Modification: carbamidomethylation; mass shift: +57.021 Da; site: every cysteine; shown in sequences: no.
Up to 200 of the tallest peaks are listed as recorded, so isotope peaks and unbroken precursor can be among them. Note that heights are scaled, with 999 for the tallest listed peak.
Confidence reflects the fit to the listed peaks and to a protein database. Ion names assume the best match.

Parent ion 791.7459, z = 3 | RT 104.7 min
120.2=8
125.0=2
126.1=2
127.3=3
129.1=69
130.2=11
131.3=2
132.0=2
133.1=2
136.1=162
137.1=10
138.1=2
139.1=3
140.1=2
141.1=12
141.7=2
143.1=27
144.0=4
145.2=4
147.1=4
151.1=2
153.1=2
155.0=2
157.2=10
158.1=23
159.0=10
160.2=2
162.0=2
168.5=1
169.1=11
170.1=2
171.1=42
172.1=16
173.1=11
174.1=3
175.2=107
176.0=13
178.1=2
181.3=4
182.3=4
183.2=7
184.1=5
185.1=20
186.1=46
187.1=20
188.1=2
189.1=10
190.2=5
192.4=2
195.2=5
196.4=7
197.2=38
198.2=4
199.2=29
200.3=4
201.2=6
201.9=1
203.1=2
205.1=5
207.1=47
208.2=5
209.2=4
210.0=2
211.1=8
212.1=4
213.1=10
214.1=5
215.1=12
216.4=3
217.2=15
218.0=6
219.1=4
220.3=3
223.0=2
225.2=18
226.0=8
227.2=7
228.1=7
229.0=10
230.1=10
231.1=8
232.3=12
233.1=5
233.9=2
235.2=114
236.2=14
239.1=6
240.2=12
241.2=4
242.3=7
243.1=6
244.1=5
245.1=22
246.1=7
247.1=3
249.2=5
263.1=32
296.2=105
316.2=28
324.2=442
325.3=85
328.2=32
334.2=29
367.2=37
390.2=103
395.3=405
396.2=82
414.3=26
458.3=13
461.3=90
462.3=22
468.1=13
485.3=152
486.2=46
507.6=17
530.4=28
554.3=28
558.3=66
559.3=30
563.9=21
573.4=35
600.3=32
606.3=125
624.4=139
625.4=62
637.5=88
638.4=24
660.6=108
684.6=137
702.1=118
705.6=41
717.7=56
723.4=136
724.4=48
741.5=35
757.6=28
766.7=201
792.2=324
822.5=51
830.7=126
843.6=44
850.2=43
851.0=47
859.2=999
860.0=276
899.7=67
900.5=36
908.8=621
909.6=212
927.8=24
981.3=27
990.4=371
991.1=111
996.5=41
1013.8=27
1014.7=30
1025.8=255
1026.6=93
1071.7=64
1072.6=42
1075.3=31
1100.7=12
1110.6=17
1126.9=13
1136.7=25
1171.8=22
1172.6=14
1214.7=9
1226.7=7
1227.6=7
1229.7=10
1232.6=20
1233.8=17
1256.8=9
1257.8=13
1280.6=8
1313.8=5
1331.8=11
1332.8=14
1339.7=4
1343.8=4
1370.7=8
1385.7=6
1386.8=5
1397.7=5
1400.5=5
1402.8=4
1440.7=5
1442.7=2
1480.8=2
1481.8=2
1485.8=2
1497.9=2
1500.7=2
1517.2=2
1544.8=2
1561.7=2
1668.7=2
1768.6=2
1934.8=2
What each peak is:
mz,ion
136.1,imm Y
158.1,y1-NH3
175.2,y1
197.2,a2
207.1,b2-H2O
296.2,a3
324.2,b3
395.3,b4
396.2,b4 iso1
485.3,y3
486.2,y3 iso1
530.4,a5
558.3,b5
559.3,b5 iso1
563.9,y9^2+
600.3,y4
606.3,y15^3+
624.4,b11^2+
637.5,y10^2+
660.6,y16^3+
702.1,y11^2+
766.7,y12^2+
830.7,y13^2+
859.2,y14^2+
908.8,y15^2+
990.4,y16^2+
996.5,y8-NH3
1025.8,y17^2+
1075.3,y18^2+
Proposed peptide: (-17.03)-QLVAYVGKEEFLSGLRDYFR
Confidence: secure, 99%
Lower-ranked matches: -
Modifications: cyclisation to pyroglutamate on the N-terminus; Chemical formula: C111H165N27O31; Intensity explained: 57%; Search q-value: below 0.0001; Source protein: Aminopeptidase N (MSMEI_4573, I7FI17); Precursor neutral mass: 2372.216 Da; Order not fixed by the main ion series: Q1-L2, L12-R16, Y18-F19

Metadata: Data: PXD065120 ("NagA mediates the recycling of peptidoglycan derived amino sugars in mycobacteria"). The sample comes from Mycolicibacterium smegmatis. Protease: trypsin. Instrument | Orbitrap Fusion. Fragment tolerance: 0.5 m/z.